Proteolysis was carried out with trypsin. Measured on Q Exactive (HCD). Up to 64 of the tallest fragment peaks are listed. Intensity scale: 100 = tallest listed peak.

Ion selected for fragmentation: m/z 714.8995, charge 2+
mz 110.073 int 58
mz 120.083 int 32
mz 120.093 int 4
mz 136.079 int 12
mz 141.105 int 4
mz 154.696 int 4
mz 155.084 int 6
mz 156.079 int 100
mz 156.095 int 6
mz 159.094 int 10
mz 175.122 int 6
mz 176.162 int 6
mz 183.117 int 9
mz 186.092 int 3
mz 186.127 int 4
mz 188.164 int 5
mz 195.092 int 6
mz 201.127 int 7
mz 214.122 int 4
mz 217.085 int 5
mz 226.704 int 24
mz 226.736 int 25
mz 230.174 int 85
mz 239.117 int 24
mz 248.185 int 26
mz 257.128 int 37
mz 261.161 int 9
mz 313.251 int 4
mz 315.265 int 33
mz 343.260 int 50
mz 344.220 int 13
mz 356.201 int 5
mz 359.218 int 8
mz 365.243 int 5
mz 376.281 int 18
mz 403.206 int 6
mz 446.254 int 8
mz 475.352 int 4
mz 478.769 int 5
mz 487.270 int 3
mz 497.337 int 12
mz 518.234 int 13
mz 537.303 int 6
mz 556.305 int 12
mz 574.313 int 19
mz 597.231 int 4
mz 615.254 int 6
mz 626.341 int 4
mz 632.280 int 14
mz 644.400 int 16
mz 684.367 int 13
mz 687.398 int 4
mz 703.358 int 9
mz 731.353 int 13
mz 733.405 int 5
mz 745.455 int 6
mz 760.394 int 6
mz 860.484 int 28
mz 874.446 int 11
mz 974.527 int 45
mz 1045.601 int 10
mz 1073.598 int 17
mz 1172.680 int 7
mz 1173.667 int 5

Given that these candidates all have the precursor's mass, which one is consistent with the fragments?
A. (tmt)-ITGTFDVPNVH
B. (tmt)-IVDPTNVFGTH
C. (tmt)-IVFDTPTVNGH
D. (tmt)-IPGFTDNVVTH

D
Match counts for b and y ions: 2 for A, 4 for B, 2 for C and 11 for D.

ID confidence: confident
Interpreted peaks:
| m/z | ion |
|---|---|
| 110.073 | Imm-H |
| 120.083 | Imm-F |
| 155.084 | internal-PG |
| 156.079 | y(1) |
| 183.117 | internal-VT-H2O |
| 186.127 | internal-NV-CO |
| 201.127 | internal-VT |
| 214.122 | internal-NV |
| 217.085 | internal-TD |
| 230.174 | intact tag |
| 239.117 | y(2)-H2O |
| 257.128 | y(2) |
| 315.265 | a(1) |
| 343.260 | b(1) |
| 356.201 | y(3) |
| 403.206 | internal-PGFT |
| 497.337 | b(3) |
| 518.234 | internal-PGFTD |
| 632.280 | internal-PGFTDN |
| 644.400 | b(4) |
| 745.455 | b(5) |
| 860.484 | b(6) |
| 974.527 | b(7) |
| 1045.601 | a(8) |
| 1073.598 | b(8) |
| 1172.680 | b(9) |
| 1173.667 | b(9) M+1 |